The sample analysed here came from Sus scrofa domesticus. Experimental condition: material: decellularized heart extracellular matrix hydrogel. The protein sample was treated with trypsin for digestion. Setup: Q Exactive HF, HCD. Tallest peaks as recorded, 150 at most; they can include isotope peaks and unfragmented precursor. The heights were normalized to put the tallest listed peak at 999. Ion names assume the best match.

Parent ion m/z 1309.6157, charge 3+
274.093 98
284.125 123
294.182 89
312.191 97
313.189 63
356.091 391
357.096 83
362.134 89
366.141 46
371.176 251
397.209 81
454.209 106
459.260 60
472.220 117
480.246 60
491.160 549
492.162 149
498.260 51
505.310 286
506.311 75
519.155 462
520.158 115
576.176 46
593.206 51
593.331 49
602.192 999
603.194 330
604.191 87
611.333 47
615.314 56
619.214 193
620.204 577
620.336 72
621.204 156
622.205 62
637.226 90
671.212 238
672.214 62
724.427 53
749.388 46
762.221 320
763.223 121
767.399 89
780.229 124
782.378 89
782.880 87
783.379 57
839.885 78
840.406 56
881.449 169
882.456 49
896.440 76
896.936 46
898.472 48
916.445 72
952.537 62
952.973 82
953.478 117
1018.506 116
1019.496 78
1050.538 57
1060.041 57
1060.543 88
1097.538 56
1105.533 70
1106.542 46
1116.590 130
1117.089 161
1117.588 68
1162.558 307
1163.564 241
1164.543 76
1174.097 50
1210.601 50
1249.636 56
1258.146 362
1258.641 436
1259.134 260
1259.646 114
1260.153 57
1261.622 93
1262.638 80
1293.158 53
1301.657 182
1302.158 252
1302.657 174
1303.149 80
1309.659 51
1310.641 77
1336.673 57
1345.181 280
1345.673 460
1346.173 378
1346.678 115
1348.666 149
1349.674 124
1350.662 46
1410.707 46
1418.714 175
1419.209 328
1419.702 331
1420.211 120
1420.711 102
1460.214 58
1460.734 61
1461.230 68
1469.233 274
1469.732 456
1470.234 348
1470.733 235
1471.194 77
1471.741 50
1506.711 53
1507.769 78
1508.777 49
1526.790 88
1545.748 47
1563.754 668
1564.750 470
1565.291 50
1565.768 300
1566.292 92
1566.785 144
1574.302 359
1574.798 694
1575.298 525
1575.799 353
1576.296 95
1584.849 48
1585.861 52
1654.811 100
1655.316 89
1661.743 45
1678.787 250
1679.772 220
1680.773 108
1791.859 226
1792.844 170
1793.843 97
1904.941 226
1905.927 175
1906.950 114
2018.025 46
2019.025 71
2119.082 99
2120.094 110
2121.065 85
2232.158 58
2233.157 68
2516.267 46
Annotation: no assignments
Plausible peptides: unknown